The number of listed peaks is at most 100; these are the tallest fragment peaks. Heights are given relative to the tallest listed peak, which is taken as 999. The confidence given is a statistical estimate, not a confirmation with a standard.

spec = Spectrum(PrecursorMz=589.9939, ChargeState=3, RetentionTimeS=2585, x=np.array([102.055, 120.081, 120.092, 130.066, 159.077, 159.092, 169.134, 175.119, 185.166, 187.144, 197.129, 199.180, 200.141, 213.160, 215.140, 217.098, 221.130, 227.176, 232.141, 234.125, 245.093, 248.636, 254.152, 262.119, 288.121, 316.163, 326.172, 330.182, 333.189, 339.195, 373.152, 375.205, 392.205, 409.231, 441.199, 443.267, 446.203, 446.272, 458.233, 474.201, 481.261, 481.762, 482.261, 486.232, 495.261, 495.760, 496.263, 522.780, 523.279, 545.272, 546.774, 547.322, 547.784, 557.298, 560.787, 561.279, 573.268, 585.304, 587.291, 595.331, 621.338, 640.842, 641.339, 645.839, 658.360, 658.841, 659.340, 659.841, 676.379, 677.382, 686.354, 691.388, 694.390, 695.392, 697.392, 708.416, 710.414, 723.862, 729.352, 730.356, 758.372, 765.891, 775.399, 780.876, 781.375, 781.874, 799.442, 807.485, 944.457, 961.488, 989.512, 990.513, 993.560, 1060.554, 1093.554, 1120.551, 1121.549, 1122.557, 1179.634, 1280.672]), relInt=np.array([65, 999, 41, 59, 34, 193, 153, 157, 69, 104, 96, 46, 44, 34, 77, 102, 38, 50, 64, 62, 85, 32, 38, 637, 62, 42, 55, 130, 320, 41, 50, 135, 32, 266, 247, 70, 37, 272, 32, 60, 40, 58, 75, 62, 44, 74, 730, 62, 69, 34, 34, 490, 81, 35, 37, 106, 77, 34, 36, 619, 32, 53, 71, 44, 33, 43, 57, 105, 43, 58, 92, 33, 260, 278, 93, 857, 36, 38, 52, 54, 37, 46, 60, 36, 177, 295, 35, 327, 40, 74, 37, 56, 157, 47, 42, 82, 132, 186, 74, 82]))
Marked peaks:
immonium E	102.055
immonium F	120.081
TG internal	159.077
immonium W	159.092
y1	175.119
VL-CO internal	185.166
LT-CO internal	187.144
LT-H2O internal	197.129
IL-CO internal	199.180
VL internal	213.160
LT internal	215.140
IL internal	227.176
a2	234.125
b2-NH3	245.093
y4++	248.636
b2	262.119
TGE internal	288.121
GEW internal	373.152
b3	375.205
y3-NH3	392.205
y3	409.231
TGEW internal	474.201
y4	496.263
y5	595.331
y11++	640.842
y11++ M+1	641.339
y6-NH3	691.388
y12++	697.392
y6	708.416
b7-NH3	758.372
b7	775.399
y7	807.485
b8-NH3	944.457
b8	961.488
y8	993.560
b9	1060.554
y10	1179.634
y11	1280.672
Peptide: FNILTGEWVLVSPHR 99%
PTMs: none
Formula: C83H126N22O21
Theoretical neutral mass: 1766.9468 Da
Intensity explained: 55%
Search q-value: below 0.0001
Protein: Galactose-1-phosphate uridylyltransferase (Celly_2360, F0RGX4)
Location: 13-27
Order not fixed by the main ion series: F1-N2, G6-E7, P13-H14

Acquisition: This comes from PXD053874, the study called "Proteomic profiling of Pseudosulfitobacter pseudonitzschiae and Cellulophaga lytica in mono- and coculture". The study's record names Cellulophaga lytica and Pseudosulfitobacter pseudonitzschiae. Recorded for this sample: material: cells from agar colonies; medium: RMAR agar (1.2% agar). Digestion enzyme: trypsin. Mass spectrometer: Orbitrap Exploris 480. Fragmentation method: HCD.